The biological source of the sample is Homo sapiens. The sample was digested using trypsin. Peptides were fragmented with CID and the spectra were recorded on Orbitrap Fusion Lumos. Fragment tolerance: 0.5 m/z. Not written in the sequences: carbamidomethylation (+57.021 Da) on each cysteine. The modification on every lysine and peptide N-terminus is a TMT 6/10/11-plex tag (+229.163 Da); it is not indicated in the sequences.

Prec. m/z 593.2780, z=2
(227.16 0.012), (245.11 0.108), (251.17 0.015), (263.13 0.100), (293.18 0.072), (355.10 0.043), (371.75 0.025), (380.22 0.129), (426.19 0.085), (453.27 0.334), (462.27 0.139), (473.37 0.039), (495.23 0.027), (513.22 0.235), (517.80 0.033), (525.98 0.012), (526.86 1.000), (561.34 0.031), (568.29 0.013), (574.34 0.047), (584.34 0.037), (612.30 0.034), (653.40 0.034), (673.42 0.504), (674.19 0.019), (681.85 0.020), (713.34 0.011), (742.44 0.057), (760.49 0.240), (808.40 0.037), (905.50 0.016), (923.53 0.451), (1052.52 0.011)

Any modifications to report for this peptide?
No, there is none to report.

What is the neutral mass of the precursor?
Neutral mass: 1184.541 Da; formula: (m/z − 1.00728) × 2.

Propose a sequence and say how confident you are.
GDATVSYED (near certain)

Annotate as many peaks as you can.
245.11 [y2-H2O]; 263.13 [y2]; 426.19 [y3]; 473.37 [b3]; 495.23 [y4-H2O]; 513.22 [y4]; 574.34 [b4]; 584.34 [parent-H2O^2+]; 612.30 [y5]; 673.42 [b5]; 713.34 [y6]; 742.44 [b6-H2O]; 760.49 [b6]; 905.50 [b7-H2O]; 923.53 [b7]; 1052.52 [b8]

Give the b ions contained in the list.
b3, b4, b5, b6, b7 and b8.

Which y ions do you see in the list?
y2, y3, y4, y5 and y6.

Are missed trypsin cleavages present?
Zero missed sites.

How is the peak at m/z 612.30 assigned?
The annotation at m/z 612.30 is y5, which stands for the last 5 residues (VSYED), charge 1+.